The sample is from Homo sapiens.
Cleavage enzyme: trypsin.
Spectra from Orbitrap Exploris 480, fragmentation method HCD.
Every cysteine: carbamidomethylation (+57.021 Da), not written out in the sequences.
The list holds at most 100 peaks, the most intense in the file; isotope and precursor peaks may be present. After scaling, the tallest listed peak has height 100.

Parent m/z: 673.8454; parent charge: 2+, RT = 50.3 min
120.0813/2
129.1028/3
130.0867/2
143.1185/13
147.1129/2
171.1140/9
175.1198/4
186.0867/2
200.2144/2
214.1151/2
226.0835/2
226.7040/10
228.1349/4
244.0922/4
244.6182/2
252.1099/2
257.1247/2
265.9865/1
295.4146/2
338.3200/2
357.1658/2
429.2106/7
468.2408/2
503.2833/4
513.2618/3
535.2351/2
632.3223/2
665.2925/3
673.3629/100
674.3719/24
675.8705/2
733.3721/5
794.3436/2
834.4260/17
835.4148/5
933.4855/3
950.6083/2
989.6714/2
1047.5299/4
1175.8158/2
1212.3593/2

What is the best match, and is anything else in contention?
  GLENVTTENLEK: 99%

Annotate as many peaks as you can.
ion	m/z
y1	147.1129
y4	503.2833
y5	632.3223
y6	733.3721
y7	834.4260
y8	933.4855
y9	1047.5299
b2	171.1140
b5	513.2618
y1-H2O	129.1028
y1-NH3	130.0867
a2	143.1185
int. EN-H2O	226.0835
int. NL	228.1349
int. EN	244.0922